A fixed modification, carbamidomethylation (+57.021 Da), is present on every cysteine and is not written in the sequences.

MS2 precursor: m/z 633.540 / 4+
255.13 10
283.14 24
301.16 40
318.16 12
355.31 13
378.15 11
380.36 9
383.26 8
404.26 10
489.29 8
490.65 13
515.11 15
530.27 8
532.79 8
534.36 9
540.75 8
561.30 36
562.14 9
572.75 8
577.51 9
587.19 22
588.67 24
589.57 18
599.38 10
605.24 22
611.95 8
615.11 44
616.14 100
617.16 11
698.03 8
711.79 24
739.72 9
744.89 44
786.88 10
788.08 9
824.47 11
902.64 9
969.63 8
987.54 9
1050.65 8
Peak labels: none
Sequence: unidentified
Neutral mass: 2530.131 Da

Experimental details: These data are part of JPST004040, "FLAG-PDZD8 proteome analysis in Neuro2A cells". The sample was taken from Mus musculus. The sample: strain: Neuro2A; material: cells; extract: anti-FLAG immunoprecipitate, SDS-PAGE gel. Proteolytic enzyme: trypsin. Recorded on LTQ Orbitrap. Expect fragment mass errors of up to 0.5 m/z.